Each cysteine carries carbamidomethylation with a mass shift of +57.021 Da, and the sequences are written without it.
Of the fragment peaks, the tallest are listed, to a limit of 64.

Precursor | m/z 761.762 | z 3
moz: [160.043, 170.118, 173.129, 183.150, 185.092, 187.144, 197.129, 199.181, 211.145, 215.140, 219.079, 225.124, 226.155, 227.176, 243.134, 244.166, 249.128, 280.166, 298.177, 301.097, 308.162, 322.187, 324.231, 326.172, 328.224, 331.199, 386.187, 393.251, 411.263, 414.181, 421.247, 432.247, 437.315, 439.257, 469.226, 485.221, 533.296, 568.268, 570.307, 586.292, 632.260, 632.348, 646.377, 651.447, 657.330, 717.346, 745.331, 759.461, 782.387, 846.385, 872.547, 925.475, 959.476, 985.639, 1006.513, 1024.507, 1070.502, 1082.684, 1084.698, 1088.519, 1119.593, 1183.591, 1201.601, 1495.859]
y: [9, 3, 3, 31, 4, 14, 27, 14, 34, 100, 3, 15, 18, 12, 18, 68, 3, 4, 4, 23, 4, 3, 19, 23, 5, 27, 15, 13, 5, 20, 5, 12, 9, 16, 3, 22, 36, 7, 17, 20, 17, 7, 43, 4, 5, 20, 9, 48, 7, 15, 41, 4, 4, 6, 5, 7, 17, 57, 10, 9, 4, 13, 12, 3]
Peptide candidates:
* ELTLM[Oxidation]ALHM[Dioxidation]IPLILLTTSPK	fairly high
Modifications: oxidation on M5 and dioxidation on M9
Monoisotopic mass: 2282.2630 Da
Explained intensity: 78%
Bonds covered: 13 of 19
Order taken from the database: E1-L2, T3-L7, P19-K20
Explained peaks:
mz,ion
183.150,int(IP-CO)
185.092,int(SP)
199.181,int(LI-CO)
211.145,int(IP)
215.140,a2
219.079,int(M[Oxidation]A)
225.124,b2-H2O
226.155,y2-H2O
227.176,int(LI)
243.134,b2
244.166,y2
301.097,int(HM[Dioxidation])
322.187,int(ALH)
324.231,int(IPL)
326.172,b3-H2O
328.224,int(LTL)
331.199,y3
414.181,int(LHM[Dioxidation])
432.247,y4
437.315,int(IPLI)
439.257,b4-H2O
469.226,int(M[Oxidation]ALH)
485.221,int(ALHM[Dioxidation])
533.296,y5
586.292,b5-H2O
646.377,y6
651.447,int(PLILLT)
657.330,b6-H2O
759.461,y7
872.547,y8
925.475,b8
985.639,y9
1070.502,b9-H2O
1082.684,y10
1088.519,b9
1183.591,b10-H2O
1201.601,b10
1495.859,y13

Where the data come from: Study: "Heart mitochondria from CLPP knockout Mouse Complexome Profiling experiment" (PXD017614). Species sampled: Mus musculus. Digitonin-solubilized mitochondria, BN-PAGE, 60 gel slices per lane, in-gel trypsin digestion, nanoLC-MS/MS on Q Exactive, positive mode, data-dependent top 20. Sample conditions: material: heart mitochondria; extract: digitonin, BN-PAGE gel slices. Protease used: trypsin. Acquisition instrument: Q Exactive. Processing: isotope clusters collapsed and converted to charge 1; other peaks left as measured.